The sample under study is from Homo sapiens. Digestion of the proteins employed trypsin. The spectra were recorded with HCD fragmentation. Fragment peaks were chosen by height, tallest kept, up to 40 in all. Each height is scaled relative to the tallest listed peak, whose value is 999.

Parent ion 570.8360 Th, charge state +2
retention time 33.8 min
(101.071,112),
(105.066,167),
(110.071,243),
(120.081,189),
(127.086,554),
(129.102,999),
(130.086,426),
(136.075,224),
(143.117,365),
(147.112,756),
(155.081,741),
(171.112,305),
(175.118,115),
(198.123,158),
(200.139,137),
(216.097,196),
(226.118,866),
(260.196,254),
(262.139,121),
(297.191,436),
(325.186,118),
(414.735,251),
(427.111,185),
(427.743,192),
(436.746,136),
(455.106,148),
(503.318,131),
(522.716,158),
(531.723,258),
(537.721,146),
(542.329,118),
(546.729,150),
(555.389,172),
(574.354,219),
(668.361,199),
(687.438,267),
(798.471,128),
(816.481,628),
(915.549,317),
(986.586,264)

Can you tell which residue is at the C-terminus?
Lysine (K).

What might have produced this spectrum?
GPAVEIAKLDK
Confidence in the match: 0.99

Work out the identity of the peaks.
y1: 147.112
y2: 262.139
y4: 503.318
y5: 574.354
y6: 687.438
y7: 816.481
y8: 915.549
y9: 986.586
b2: 155.081
b3: 226.118
b4: 325.186
y1-18: 129.102
y1-17: 130.086
y7-18: 798.471
a2: 127.086
a3: 198.123
a4: 297.191
internal AV-28: 143.117
internal AV: 171.112
internal AK: 200.139

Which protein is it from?
Dynein axonemal intermediate chain 1 (DNAI1, Q9UI46), residues 677 to 687.

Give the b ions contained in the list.
b2, b3 and b4.

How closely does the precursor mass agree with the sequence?
Taking 570.8348 as the calculated m/z, the error equals +2.1 ppm.